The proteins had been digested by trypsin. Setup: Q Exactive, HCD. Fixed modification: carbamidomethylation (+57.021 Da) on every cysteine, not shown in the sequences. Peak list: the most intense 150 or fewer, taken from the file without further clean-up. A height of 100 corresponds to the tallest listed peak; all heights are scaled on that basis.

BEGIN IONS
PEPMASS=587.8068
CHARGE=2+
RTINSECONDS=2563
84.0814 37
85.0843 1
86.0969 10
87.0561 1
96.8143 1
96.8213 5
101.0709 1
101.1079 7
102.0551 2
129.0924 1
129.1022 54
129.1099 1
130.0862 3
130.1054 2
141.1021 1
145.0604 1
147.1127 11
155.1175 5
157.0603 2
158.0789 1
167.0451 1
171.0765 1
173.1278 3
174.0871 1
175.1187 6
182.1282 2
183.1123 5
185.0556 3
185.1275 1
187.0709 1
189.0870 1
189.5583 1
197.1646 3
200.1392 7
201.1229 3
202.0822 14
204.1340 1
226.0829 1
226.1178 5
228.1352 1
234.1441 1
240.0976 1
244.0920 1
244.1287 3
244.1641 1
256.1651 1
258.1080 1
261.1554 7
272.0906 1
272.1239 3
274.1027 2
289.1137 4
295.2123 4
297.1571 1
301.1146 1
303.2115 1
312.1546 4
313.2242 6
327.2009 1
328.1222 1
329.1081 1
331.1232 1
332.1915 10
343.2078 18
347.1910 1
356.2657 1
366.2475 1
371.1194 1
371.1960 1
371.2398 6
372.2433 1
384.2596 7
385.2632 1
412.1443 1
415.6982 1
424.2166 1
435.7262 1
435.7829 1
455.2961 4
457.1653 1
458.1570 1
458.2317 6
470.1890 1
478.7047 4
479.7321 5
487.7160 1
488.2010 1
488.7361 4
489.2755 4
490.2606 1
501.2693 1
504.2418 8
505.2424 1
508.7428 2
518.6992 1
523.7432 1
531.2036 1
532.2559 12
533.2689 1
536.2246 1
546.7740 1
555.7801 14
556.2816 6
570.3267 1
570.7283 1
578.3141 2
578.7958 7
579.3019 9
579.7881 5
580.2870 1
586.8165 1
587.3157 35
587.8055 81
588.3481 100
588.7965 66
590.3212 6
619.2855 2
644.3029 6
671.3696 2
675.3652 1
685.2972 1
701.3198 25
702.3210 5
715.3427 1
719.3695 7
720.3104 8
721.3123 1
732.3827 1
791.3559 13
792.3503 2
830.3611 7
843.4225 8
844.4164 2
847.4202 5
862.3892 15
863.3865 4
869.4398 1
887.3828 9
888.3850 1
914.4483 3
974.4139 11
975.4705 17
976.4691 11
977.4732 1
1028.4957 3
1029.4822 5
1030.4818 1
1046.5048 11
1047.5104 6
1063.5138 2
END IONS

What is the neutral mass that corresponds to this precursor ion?
Subtract 1.00728 from the m/z and multiply the result by 2: 1173.599 Da.

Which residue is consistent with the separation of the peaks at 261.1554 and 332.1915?
The gap equals 71.0361 and corresponds to alanine (A), which has a residue mass of 71.0371.

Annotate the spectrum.
147.1127 y1 +K, 261.1554 y2 +N, 332.1915 y3 +A, 504.2418 y5 +GD, 720.3104 y7 +TD, 791.3559 y8 +A, 862.3892 y9 +A, 975.4705 y10 +L, 1046.5048 y11 +A, 200.1392 b2 +KA, 313.2242 b3 +L, 384.2596 b4 +A, 455.2961 b5 +A, 671.3696 b7 +TD, 843.4225 b9 +GD, 914.4483 b10 +A, 1028.4957 b11 +N, 129.1022 y1-H2O, 130.0862 y1-NH3, 244.1287 y2-NH3, 479.7321 y10-NH3^2, 1029.4822 y11-NH3, 182.1282 b2-H2O, 183.1123 b2-NH3, 295.2123 b3-H2O, 366.2475 b4-H2O, 101.1079 a1, 356.2657 a4, 578.7958 precursor-H2O^2, 587.8055 precursor^2, 244.0920 GDA internal, 256.1651 ALA internal, 274.1027 TDG internal, 301.1146 DAN internal, 327.2009 ALAA internal, 84.0814 Imm-K-NH3, 86.0969 Imm-L/I, 87.0561 Imm-N, 85.0843 Imm-K-NH3 13C, 130.1054 y1-H2O 13C, 385.2632 b4 13C, 505.2424 y5 13C, 579.3019 precursor-H2O^2 13C, 721.3123 y7 13C, 863.3865 y9 13C, 976.4691 y10 13C, 977.4732 y10 13C2, 1030.4818 y11-NH3 13C, 1047.5104 y11 13C

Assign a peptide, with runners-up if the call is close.
KALAATDGDANK (almost certain, 99%)
Probable co-eluting peptide: SNSGEGGEDPAR (2+, m/z 588.25): 175.1187 y1, 202.0822 b2, 289.1137 b3, 343.2078 y3, 458.2317 y4, 644.3029 y6, 701.3198 y7, 830.3611 y8, 887.3828 y9, 974.4139 y10